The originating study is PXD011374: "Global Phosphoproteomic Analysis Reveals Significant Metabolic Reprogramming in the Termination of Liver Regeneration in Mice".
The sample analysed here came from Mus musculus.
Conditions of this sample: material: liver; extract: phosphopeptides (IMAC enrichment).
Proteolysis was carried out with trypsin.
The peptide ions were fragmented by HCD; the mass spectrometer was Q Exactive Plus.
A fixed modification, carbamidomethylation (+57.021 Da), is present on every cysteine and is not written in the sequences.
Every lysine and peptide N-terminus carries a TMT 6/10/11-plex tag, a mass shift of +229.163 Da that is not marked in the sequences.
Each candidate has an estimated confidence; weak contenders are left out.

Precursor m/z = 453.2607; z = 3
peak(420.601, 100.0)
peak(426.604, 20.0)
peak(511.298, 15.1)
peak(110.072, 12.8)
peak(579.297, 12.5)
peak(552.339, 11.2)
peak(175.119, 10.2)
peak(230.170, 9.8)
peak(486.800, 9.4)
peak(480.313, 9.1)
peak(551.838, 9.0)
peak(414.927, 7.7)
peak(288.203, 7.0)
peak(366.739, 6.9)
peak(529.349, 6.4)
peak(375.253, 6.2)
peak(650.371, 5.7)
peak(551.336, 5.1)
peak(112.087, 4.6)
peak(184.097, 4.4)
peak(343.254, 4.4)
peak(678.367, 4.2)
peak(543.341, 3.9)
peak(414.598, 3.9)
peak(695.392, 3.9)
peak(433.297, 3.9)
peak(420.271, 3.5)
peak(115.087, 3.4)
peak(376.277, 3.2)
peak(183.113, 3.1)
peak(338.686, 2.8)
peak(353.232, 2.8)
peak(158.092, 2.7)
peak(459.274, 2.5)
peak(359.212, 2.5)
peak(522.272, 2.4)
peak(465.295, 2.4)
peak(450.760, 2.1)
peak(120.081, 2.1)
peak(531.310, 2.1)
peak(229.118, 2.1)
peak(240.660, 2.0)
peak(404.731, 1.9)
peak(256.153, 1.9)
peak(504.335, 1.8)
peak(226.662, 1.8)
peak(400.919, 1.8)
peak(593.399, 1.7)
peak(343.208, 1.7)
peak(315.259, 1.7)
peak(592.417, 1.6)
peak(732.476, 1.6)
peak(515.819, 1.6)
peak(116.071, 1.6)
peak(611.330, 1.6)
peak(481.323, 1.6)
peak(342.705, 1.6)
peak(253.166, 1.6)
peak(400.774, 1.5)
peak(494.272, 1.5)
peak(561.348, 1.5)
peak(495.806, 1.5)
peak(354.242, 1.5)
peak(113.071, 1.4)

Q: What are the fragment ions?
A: {"175.12": "y1", "288.20": "y2", "343.25": "b1", "480.31": "b2", "240.66": "b2++", "593.40": "b3", "375.25": "b4++", "158.09": "y1-NH3", "511.30": "y5-H3PO4", "256.15": "y5-H3PO4++", "459.27": "y8-H3PO4++", "732.48": "b4-NH3", "366.74": "b4-NH3++", "486.80": "b7-H3PO4++", "543.34": "b8-H3PO4++", "315.26": "a1", "420.60": "prec-H3PO4+++", "110.07": "Imm-H", "112.09": "Imm-R-NH3", "230.17": "tag ion"}

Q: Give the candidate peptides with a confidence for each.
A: IHLRPGS(+79.97)LR
Chance of being right: 99%
Other candidates: n/a

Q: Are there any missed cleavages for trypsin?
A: No.

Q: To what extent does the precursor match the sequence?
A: The calculated m/z comes out at 453.2604, for an error of +0.6 ppm.